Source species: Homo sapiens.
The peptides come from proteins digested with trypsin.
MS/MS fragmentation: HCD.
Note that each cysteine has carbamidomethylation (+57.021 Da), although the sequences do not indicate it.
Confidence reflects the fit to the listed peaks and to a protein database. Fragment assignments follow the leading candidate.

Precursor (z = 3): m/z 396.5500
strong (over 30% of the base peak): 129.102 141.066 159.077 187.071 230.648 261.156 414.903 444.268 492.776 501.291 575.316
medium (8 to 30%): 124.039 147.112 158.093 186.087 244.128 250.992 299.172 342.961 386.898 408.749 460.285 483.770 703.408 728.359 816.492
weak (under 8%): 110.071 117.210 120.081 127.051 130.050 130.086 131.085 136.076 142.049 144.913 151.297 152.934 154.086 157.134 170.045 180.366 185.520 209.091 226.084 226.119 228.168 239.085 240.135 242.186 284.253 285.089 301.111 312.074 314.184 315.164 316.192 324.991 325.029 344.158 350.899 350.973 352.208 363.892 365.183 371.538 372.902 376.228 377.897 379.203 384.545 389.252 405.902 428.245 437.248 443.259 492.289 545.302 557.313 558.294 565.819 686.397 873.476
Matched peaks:
- 129.102: y1-H2O
- 130.086: y1-NH3
- 147.112: y1
- 158.093: internal-NA-CO
- 159.077: a2
- 186.087: internal-NA
- 187.071: b2
- 230.648: y4^2
- 242.186: internal-LK
- 244.128: y2-NH3
- 261.156: y2
- 299.172: internal-NAL
- 301.111: b3
- 314.184: internal-AKN
- 315.164: internal-KDA
- 352.208: y6^2
- 389.252: y3
- 408.749: y7^2
- 443.259: y4-NH3
- 444.268: y8^2
- 460.285: y4
- 492.289: y9-H2O^2
- 492.776: y9-NH3^2
- 501.291: y9^2
- 558.294: y5-NH3
- 565.819: y10^2
- 575.316: y5
- 703.408: y6
- 728.359: b7
- 816.492: y7
Possible peptides: {"GENALKDAKNK": "99%"}
Modified residues: none
Monoisotopic mass: 1186.6306 Da
Error: -2.0 ppm
Explained intensity: 65%
Bond coverage: 10 of 10
Species: Homo sapiens
Stretches of unproven order: none